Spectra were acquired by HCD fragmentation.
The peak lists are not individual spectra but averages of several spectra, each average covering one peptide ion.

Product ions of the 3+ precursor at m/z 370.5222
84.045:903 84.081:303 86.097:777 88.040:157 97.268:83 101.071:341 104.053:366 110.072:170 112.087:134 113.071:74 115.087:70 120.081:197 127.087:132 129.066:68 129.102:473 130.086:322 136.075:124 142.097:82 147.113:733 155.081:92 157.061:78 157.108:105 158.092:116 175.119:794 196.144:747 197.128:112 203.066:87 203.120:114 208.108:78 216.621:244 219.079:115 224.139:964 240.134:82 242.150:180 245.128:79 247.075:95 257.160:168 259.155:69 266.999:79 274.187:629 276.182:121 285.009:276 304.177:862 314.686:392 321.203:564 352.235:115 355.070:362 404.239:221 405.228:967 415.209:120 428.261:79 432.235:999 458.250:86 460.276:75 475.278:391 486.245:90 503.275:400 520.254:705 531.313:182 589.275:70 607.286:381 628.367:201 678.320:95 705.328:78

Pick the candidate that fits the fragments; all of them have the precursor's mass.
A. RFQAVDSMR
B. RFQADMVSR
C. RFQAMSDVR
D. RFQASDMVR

Choice D, RFQASDMVR. Matched ions (b and y): 7 for A, 7 for B, 8 for C and 12 for D.

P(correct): 99%
Marked peaks: 175.119 (y1 +R), 274.187 (y2 +V), 405.228 (y3 +M), 203.120 (y3^2), 520.254 (y4 +D), 607.286 (y5 +S), 678.320 (y6 +A), 304.177 (b2 +RF), 432.235 (b3 +Q), 216.621 (b3^2), 503.275 (b4 +A), 705.328 (b6 +SD), 157.108 (y1-H2O), 158.092 (y1-NH3), 257.160 (y2-NH3), 589.275 (y5-H2O), 415.209 (b3-NH3), 208.108 (b3-NH3^2), 486.245 (b4-NH3), 276.182 (a2), 404.239 (a3), 475.278 (a4), 203.066 (internal-SD), 219.079 (internal-DM-CO), 247.075 (internal-DM), 84.045 (Imm-Q-NH3), 88.040 (Imm-D), 101.071 (Imm-Q), 104.053 (Imm-M), 112.087 (Imm-R-NH3), 120.081 (Imm-F)